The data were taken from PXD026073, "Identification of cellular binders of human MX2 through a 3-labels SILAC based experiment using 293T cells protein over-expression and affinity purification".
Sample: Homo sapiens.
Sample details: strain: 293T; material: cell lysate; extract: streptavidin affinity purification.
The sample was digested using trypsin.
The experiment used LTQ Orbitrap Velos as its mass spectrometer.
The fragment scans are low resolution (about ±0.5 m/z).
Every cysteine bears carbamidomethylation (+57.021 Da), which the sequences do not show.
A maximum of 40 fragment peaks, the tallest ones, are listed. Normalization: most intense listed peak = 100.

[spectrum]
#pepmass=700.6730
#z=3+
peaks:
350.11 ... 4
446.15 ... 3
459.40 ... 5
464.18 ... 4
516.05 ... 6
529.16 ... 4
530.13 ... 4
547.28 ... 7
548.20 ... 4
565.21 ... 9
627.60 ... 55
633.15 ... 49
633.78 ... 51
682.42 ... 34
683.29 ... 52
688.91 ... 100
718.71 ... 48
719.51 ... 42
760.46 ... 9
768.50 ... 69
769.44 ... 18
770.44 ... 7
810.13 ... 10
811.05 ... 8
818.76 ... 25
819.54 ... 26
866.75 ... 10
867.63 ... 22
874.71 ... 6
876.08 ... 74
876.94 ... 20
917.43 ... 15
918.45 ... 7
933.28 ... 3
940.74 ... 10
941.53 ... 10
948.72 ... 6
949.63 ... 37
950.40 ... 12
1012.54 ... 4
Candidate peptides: no reliable match